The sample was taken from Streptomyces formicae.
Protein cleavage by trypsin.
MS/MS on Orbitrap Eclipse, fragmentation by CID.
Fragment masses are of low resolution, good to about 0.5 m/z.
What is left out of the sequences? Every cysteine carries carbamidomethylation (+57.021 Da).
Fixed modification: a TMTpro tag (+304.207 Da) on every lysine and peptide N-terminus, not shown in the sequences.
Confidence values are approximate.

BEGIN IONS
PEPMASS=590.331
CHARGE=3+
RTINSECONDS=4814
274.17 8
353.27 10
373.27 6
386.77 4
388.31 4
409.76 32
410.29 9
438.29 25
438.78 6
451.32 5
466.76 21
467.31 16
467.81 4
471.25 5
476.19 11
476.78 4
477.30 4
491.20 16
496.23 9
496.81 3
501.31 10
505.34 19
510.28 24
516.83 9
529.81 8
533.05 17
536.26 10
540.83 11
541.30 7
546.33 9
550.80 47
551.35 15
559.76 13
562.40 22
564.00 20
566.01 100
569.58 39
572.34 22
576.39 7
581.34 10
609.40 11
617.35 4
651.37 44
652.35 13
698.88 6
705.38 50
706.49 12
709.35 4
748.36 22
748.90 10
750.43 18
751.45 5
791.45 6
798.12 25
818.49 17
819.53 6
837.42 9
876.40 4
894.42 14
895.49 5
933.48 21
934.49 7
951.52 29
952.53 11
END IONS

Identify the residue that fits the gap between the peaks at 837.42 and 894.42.
It works out to 57.00, which fits glycine (G) (residue mass 57.02).

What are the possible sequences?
{"ATDLLGGSVDYVVR": "99%"}

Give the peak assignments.
y2 +VR at 274.17; y3 +V at 373.27; y4 +Y at 536.26; y5 +D at 651.37; y6 +V at 750.43; y7 +S at 837.42; y8 +G at 894.42; y9 +G at 951.52; y9++ at 476.19; y10++ +L at 533.05; b4 at 705.38; b5 +L at 818.49; b5++ at 409.76; b7++ +GG at 466.76; b8++ +S at 510.28; b9++ +V at 559.76; b10++ +D at 617.35; b11++ +Y at 698.88; b12++ +V at 748.36; b13++ +V at 798.12; y9-H2O at 933.48; b8-H2O++ at 501.31; b9-H2O++ at 550.80; y5 isotope at 652.35; b4 isotope at 706.49; y6 isotope at 751.45; b5 isotope at 819.53; y8 isotope at 895.49; y9 isotope at 952.53

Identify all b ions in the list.
b4, b5, b7, b8, b9, b10, b11, b12 and b13.

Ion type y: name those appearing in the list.
y2, y3, y4, y5, y6, y7, y8, y9 and y10.